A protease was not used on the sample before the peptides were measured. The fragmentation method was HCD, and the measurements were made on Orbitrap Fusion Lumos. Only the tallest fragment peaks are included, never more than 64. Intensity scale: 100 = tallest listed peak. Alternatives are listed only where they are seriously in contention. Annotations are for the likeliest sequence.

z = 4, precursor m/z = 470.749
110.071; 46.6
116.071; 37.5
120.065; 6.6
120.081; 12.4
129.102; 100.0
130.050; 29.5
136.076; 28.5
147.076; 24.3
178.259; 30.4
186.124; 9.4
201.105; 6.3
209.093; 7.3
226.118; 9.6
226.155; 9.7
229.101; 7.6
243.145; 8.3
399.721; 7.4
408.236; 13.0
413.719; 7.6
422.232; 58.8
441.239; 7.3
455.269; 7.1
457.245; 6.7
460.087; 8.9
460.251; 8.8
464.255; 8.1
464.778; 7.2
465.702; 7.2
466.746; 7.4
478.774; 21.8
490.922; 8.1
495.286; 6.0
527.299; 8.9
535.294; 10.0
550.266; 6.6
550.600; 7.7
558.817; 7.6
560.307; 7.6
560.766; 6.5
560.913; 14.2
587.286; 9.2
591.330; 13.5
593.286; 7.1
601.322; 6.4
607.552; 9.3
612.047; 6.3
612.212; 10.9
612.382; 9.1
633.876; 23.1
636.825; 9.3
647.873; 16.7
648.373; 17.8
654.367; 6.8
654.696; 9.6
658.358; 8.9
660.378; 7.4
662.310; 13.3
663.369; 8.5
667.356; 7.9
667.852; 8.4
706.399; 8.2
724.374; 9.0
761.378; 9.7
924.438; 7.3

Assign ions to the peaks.
y1 +Q at 147.076, y6 at 662.310, y7 +V at 761.378, y8 +Y at 924.438, b2 +NK at 243.145, b7 at 706.399, b8++ +H at 422.232, b9++ +I at 478.774, b10++ +Y at 560.307, b12++ +VD at 667.356, y1-NH3 at 130.050, b2-NH3 at 226.118, b8-NH3++ at 413.719, b11-NH3++ at 601.322, int IHIY at 527.299, immonium H at 110.071, immonium Y at 136.076, b12++ M+1 at 667.852

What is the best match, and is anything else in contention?
NKHGGVIHIYVDKNSAQ, probability 0.98